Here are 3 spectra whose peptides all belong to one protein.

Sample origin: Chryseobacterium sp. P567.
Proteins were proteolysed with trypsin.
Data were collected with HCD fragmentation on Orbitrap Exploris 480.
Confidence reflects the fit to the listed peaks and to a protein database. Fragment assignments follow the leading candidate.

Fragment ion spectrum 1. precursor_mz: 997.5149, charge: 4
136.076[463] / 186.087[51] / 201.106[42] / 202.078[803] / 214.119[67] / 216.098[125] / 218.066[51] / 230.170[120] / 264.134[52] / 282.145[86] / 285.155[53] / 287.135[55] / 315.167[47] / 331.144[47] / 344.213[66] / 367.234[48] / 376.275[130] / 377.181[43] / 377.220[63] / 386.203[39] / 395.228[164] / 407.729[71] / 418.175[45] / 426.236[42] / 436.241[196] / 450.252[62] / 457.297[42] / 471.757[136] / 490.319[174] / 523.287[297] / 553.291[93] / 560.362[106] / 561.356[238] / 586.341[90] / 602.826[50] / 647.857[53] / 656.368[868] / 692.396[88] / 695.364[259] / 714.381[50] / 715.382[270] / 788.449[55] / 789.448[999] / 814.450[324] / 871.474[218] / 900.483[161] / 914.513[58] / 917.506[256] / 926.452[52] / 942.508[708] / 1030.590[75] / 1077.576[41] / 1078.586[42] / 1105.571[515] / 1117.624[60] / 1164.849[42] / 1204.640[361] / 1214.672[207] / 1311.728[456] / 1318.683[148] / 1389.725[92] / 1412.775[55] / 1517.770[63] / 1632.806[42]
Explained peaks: 789.448 = y5 | 656.368 = y10(2+) | 942.508 = b7 | 1105.571 = b8 | 136.076 = imm. Y | 1311.728 = y10 | 1204.640 = b9 | 814.450 = b5 | 523.287 = internal PPSIQ | 715.382 = b4 | 917.506 = y6 | 561.356 = y3 | 871.474 = b6 | 1214.672 = y9 | 490.319 = y2 | 395.228 = y5(2+) | 900.483 = y6-NH3 | 1318.683 = b10 | 376.275 = y1 | 216.098 = internal TN | 230.170 = whole tag | 1389.725 = b11 | 586.341 = b3 | 692.396 = y4 | 282.145 = internal PPS | 1030.590 = y7 | 214.119 = internal VN | 344.213 = b1 | 1517.770 = b12 | 1117.624 = y8 | 914.513 = a7 | 1412.775 = y11 | 287.135 = internal ANT | 285.155 = internal VNA | 647.857 = y10-NH3(2+) | 264.134 = internal PPS-H2O | 186.087 = internal NA | 331.144 = internal C[Carbamidomethyl]GI | 315.167 = internal TNV | 377.181 = internal YVN | 1078.586 = a8 M+1 | 457.297 = b2 | 426.236 = internal PSIQ | 1632.806 = b13 | 1077.576 = a8 | 386.203 = internal TNVA
Possible sequences:
1. [TMT6plex]-NIEEVGAYVNAQDC[Carbamidomethyl]GIITNVANTPPSIQPMANK[TMT6plex] [99%]

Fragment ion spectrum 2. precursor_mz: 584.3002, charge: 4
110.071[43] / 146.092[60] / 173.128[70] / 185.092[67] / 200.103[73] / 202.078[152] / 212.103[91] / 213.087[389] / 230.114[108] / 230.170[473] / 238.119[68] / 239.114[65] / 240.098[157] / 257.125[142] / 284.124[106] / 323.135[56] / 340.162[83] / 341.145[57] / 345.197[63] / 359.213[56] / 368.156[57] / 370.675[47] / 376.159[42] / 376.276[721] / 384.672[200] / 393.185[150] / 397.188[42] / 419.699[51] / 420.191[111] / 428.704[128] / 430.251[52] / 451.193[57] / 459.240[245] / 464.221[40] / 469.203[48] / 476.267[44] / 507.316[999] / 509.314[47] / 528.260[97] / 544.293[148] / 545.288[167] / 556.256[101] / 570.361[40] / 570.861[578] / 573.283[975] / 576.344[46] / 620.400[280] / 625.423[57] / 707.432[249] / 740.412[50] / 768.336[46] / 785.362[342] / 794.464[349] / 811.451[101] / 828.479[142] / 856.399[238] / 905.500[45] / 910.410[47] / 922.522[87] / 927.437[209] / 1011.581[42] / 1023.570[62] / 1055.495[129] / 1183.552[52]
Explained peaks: 507.316 = y2 | 573.283 = b3 | 376.276 = y1 | 230.170 = whole tag | 213.087 = internal PD | 794.464 = y5 | 785.362 = b5 | 620.400 = y3 | 707.432 = y4 | 459.240 = b2 | 856.399 = b6 | 927.437 = b7 | 545.288 = a3 | 257.125 = internal QQ | 1055.495 = b8 | 230.114 = internal QT | 284.124 = internal PDA | 556.256 = b3-NH3 | 212.103 = internal NP | 922.522 = y6 | 200.103 = internal AQ | 185.092 = internal PD-CO | 345.197 = b1 | 1023.570 = y7 | 1183.552 = b9 | 910.410 = b7-NH3 | 768.336 = b5-NH3 | 905.500 = y6-NH3
Possible sequences:
1. [TMT6plex]-DNNPDAAQQQTQSSLMK[TMT6plex] [99%]

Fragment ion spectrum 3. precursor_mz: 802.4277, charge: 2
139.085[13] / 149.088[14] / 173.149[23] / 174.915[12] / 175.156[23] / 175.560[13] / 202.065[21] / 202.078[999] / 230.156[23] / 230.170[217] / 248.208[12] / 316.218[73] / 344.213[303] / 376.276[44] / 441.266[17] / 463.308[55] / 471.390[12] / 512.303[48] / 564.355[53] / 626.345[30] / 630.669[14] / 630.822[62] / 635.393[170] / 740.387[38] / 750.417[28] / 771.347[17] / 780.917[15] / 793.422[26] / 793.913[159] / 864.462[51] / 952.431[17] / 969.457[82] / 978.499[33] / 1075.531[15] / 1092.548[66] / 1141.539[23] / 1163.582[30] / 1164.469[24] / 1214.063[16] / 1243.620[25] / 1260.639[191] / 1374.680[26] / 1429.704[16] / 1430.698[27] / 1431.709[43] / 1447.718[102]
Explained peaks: 344.213 = b1 | 230.170 = whole tag | 1260.639 = y10 | 635.393 = y4 | 793.913 = parent-NH3(2+) | 969.457 = b7 | 316.218 = a1 | 1092.548 = y8 | 630.822 = y10(2+) | 463.308 = y2 | 564.355 = y3 | 864.462 = y6 | 512.303 = b3 | 376.276 = y1 | 740.387 = b5 | 978.499 = y7 | 626.345 = b4 | 1163.582 = y9 | 750.417 = y5 | 793.422 = parent-H2O(2+) | 1243.620 = y10-NH3 | 1141.539 = b9 | 441.266 = b2 | 952.431 = b7-NH3 | 1075.531 = y8-NH3
Possible sequences:
1. [TMT6plex]-NPANNNDATSK[TMT6plex] [99%]

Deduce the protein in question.
T9SS type A sorting domain-containing protein (EU348_15750, A0A411DQD8, Chryseobacterium indologenes).

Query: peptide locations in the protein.
NPANNNDATSK (324-334), NIEEVGAYVNAQDCGIITNVANTPPSIQPMANK (411-443), DNNPDAAQQQTQSSLMK (540-556).

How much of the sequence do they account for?
Covered residues: 61/986 (6%).